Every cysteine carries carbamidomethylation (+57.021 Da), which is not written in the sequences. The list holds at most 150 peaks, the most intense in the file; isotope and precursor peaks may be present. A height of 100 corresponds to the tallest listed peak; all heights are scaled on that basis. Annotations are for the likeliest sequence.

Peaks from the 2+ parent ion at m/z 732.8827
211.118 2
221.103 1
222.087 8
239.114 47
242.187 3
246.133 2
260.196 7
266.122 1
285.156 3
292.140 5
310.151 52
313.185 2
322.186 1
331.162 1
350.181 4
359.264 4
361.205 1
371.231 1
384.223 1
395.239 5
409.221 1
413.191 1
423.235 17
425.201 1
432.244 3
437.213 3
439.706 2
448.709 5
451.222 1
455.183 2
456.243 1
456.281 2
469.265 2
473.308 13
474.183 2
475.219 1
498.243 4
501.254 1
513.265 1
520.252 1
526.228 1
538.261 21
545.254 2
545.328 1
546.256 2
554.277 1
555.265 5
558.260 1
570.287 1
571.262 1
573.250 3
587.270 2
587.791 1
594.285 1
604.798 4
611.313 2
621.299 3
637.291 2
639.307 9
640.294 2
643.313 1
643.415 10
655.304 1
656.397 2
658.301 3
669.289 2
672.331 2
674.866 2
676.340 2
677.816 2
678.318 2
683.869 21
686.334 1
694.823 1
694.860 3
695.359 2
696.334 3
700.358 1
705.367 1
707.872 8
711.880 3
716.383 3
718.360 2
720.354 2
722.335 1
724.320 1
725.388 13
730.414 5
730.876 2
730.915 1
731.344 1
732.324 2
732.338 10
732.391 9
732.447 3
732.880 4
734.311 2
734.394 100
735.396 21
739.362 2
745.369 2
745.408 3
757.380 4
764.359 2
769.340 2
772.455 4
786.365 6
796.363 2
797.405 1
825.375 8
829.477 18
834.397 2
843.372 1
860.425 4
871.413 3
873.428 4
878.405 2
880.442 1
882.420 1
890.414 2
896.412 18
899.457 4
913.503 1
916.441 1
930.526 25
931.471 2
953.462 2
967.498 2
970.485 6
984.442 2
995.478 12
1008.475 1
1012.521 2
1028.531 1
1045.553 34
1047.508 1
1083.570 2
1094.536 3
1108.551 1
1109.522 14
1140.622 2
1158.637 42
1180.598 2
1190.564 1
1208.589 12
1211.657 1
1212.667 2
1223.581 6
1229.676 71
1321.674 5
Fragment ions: 432.244 y4, 545.328 y5 +I, 745.408 y7 +AE, 931.471 y9 +AN(+0.98), 1094.536 y10 +Y, 1223.581 y11 +E, 676.340 y12++ +K, 242.187 b2 +LK, 371.231 b3 +E, 720.354 b6 +YAN(+0.98), 732.880 precursor++
Likeliest peptide: LKEYAN(+0.98)AEIGLDK
Probability: 50%
Observed mass: 1463.751 Da

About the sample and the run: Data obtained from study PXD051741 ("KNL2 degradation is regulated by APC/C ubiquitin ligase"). Species: Arabidopsis thaliana. The sample: extract: IgG bead affinity purification, in-gel tryptic digest. The sample was digested using trypsin. The mass spectrometer was maXis.